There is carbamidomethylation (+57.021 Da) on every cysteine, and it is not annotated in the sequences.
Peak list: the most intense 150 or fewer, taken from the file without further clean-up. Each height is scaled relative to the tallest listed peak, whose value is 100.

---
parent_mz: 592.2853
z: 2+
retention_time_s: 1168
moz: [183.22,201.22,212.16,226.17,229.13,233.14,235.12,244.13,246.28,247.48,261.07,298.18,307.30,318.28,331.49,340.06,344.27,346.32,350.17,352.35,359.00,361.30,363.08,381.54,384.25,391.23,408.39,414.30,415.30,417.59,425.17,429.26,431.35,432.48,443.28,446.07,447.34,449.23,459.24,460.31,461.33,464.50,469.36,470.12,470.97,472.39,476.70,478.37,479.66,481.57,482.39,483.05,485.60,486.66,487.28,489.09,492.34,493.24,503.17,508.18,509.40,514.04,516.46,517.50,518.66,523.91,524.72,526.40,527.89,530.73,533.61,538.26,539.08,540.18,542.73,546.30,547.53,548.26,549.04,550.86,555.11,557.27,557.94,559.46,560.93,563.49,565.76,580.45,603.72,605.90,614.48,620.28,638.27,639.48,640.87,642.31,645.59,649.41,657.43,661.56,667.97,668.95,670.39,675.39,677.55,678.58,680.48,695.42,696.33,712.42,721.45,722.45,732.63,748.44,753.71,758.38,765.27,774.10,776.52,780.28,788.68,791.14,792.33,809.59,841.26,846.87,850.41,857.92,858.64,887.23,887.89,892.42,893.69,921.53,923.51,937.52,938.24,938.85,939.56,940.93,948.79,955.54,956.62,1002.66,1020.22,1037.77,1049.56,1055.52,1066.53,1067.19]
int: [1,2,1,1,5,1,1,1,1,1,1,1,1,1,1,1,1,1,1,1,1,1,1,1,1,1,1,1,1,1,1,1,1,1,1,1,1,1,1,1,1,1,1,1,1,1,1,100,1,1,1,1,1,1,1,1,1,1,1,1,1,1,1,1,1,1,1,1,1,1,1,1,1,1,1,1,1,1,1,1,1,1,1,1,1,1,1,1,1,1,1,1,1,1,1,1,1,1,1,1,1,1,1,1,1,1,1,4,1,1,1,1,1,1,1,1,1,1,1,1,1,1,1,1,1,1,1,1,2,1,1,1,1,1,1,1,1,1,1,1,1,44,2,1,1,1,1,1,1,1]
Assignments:
695.42 → y6
955.54 → y8
478.37 → y8^2
229.13 → b2
201.22 → a2
696.33 → y6 isotope
956.62 → y8 isotope
Rank 1: VEPYGETFNK
Estimated confidence: near certain
Other contenders: nothing close
Mods: none; Theoretical neutral mass: 1182.5557 Da; Mass error: +0.3 ppm; Observed mass: 1182.556 Da

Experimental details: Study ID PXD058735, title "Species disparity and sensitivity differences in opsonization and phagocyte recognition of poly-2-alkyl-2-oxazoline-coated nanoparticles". Enzymatic digestion was performed using trypsin. The instrument was LTQ Orbitrap, and the fragmentation method was CID. Fragment tolerance: 0.5 m/z.